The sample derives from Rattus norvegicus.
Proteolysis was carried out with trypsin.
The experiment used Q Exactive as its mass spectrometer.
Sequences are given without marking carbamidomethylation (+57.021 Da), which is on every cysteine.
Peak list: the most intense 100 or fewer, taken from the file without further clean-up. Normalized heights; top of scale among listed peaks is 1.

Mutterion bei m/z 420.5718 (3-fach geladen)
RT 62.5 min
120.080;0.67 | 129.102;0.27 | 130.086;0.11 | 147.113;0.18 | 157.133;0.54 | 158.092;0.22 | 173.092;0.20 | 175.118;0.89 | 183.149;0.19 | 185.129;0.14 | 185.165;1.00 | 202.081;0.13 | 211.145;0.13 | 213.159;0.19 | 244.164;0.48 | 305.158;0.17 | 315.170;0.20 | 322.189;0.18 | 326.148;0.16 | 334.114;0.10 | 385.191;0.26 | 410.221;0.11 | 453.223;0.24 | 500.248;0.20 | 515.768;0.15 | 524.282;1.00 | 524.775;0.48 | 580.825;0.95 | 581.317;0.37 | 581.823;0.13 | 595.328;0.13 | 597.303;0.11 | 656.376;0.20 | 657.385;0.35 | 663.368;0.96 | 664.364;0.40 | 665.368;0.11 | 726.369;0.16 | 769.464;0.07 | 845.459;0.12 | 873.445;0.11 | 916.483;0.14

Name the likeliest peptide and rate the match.
VLNNRPIMFR
Estimated confidence: 99%

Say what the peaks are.
175.118 y1 +R; 322.189 y2 +F; 663.368 y5 +PIM; 524.282 y8++ +NNR; 580.825 y9++ +L; 213.159 b2 +VL; 158.092 y1-NH3; 916.483 y7-NH3; 515.768 y8-NH3++; 185.165 a2; 183.149 internal PI-CO; 211.145 internal PI; 120.080 imm(F)

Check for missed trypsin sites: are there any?
There are none.

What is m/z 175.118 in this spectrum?
m/z 175.118 represents y1, namely the last residue (R), charge 1+.

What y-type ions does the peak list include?
y1, y2, y5, y8 and y9.

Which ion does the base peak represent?
It is a2 at m/z 185.165: the first 2 residues (VL), charge 1+, minus CO.